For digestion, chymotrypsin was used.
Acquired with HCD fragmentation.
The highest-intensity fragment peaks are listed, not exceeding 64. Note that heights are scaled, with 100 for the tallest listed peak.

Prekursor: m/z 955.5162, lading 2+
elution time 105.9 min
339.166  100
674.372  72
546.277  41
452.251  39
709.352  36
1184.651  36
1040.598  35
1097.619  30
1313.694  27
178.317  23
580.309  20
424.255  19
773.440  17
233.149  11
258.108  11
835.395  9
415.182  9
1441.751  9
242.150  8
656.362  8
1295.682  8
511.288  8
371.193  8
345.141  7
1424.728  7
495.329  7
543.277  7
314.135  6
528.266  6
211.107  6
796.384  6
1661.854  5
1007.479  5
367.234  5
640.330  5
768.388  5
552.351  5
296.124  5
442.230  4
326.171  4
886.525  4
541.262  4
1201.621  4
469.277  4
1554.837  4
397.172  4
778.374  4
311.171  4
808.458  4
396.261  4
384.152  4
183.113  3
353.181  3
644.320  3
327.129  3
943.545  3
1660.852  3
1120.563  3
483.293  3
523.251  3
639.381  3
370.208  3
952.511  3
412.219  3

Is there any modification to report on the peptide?
No, there is none to report.

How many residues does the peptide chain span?
Residue count: 18.

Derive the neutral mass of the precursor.
The value is 1909.018 Da, the product of (m/z − 1.00728) and 2.

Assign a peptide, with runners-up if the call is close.
QVQLQESGPGLVKPSETL
Confidence: high

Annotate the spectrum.
339.166 b3-NH3 | 674.372 y6 | 546.277 y5 | 452.251 b4-NH3 | 709.352 b6-NH3 | 1184.651 y12 | 1040.598 y10 | 1097.619 y11 | 1313.694 y13 | 580.309 b5-NH3 | 773.440 y7 | 233.149 y2 | 258.108 internal QE | 415.182 internal PSET | 1441.751 y14 | 242.150 internal QL | 656.362 y6-H2O | 1295.682 y13-H2O | 371.193 internal LQE | 345.141 internal QES | 1424.728 y14-NH3 | 495.329 internal PGLVK | 314.135 internal PSE | 528.266 y5-H2O | 211.107 b2-NH3 | 796.384 b7-NH3 | 1661.854 b16-NH3 M+1 | 1007.479 b10-NH3 | 367.234 internal PGLV | 296.124 internal PSE-H2O | 442.230 internal KPSE | 886.525 y8 | 469.277 b4 | 1554.837 y15 | 353.181 internal LQE-H2O | 327.129 internal QES-H2O | 943.545 y9 | 1660.852 b16-NH3 | 1120.563 b11-NH3 | 370.208 internal QLQ

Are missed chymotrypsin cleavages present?
The number of missed sites is 2: after L4 and L11.

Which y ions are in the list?
y2, y5, y6, y7, y8, y9, y10, y11, y12, y13, y14 and y15.

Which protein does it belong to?
Immunoglobulin heavy variable 4-59 (IGHV4-59, P01825), residues 20 to 37; it is shared, with other genes numbering 2.

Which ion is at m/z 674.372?
It is y6 at m/z 674.372: the last 6 residues (KPSETL), charge 1+.